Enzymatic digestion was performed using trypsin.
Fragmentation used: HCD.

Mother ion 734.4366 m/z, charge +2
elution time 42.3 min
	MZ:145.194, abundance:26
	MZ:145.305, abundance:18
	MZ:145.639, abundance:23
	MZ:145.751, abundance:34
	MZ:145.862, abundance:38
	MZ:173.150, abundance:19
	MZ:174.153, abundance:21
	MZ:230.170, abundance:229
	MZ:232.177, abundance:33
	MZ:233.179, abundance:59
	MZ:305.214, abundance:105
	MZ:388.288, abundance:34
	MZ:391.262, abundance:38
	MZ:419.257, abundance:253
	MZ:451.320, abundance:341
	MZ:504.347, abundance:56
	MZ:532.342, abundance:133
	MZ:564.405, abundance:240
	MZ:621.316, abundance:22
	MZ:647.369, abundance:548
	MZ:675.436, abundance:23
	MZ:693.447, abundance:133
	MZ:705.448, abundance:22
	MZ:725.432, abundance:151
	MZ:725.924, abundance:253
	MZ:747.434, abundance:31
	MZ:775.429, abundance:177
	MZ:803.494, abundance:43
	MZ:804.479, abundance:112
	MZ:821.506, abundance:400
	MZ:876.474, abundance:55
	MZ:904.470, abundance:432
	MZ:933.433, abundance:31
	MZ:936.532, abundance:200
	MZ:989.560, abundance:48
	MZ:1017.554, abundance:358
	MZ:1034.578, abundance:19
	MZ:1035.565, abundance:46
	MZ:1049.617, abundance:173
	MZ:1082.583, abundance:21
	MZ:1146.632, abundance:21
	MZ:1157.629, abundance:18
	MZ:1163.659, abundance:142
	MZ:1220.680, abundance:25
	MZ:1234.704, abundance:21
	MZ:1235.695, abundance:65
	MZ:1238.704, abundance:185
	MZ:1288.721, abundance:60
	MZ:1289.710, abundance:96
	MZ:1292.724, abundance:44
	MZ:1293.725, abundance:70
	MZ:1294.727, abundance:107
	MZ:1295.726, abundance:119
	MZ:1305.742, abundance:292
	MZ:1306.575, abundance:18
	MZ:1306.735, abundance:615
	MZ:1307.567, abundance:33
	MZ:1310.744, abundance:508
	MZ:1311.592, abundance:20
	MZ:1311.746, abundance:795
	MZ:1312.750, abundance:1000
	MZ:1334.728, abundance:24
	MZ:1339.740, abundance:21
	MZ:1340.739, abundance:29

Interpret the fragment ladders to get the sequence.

The precursor sits at m/z 734.4366 with charge 2+, so the neutral mass is 1466.859 Da.

The y series goes from the C-terminus, and its starting value is water plus a proton (19.018):
y1 451.320: +432.302 = K(+304.21)
y2 564.405: +113.085 = L/I
y3 693.447: +129.042 = E
y4 821.506: +128.059 = Q
y5 936.532: +115.026 = D
y6 1049.617: +113.085 = L/I
Delta mass, final y ion to intact peptide (MH+): 418.25 = N with the terminal +304.21

b series | from N-terminus | start H+ (1.007):
b1 419.257: +418.250 = N with the terminal +304.21
b2 532.342: +113.085 = L/I
b3 647.369: +115.027 = D
b4 775.429: +128.060 = Q
b5 904.470: +129.041 = E
b6 1017.554: +113.084 = L/I
The whole peptide (MH+ - H2O) lies 432.30 above the last b ion, matching K(+304.21)

The matched peptide reads [TMTpro]-NLDQELK[TMTpro] and has a calculated mass of 1466.859 Da. The masses do not tell L from I, so that choice is not read from the ladders.

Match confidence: very high, 99%
Annotated peaks: cleaved tag = 305.214, a1 = 391.262, b1 = 419.257, y1 = 451.320, a2 = 504.347, b2 = 532.342, y2 = 564.405, b3 = 647.369, y3-H2O = 675.436, y3 = 693.447, precursor-H2O++ = 725.432, precursor-NH3++ = 725.924, a4 = 747.434, b4 = 775.429, y4-H2O = 803.494, y4-NH3 = 804.479, y4 = 821.506, a5 = 876.474, b5 = 904.470, y5 = 936.532, a6 = 989.560, b6 = 1017.554, y6 = 1049.617